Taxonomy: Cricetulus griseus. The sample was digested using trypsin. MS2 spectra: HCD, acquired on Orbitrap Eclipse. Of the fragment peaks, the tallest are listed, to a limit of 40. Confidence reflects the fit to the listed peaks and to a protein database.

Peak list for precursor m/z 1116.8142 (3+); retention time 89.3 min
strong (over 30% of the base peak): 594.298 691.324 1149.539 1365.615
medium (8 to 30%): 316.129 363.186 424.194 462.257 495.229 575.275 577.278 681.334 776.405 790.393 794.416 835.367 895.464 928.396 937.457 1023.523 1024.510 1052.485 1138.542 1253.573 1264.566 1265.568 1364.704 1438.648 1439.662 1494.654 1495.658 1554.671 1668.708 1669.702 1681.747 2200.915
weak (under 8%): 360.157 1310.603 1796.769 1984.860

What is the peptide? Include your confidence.
  ASAGHAVSITQDDGGADDWETDPDFVNDVSEK (prob. 0.99)

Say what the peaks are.
316.13 int WE, 360.16 int PDF, 363.19 y3, 424.19 b5, 462.26 y4, 495.23 b6, 575.28 y10++, 577.28 y5, 594.30 b7, 681.33 b8, 691.32 y6, 776.41 b9-H2O, 790.39 y7, 794.42 b9, 895.46 b10, 937.46 y8, 1023.52 b11, 1052.49 y9, 1138.54 b12, 1149.54 y10, 1253.57 b13, 1264.57 y11, 1265.57 y11 isotope, 1310.60 b14, 1365.62 y12, 1438.65 b16, 1439.66 b16 isotope, 1494.65 y13, 1495.66 y13 isotope, 1668.71 b18, 1669.70 b18 isotope